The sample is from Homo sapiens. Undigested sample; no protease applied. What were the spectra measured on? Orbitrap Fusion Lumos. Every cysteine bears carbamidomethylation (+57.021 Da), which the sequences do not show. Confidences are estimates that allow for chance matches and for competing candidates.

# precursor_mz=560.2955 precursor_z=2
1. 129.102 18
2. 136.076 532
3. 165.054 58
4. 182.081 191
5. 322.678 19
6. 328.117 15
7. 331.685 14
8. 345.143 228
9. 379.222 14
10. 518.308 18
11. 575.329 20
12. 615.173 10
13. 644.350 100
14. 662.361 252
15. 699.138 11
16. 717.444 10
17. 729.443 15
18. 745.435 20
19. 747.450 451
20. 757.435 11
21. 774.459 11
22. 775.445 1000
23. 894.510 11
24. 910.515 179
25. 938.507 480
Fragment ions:
- 182.081: y1
- 345.143: y2
- 518.308: b4
- 575.329: b5
- 662.361: b6
- 331.685: b6++
- 775.445: b7
- 938.507: b8
- 644.350: b6-H2O
- 322.678: b6-H2O++
- 757.435: b7-H2O
- 379.222: b7-H2O++
- 747.450: a7
- 910.515: a8
- 136.076: immonium Y
Match: RVYVGSIYY
Confidence in the match: 99%
Could also be: none close
Calculated mass: 1118.5760 Da; Bond coverage: 5 of 8; Protein's organism: Homo sapiens; Order not shown by the fragments: R1-V4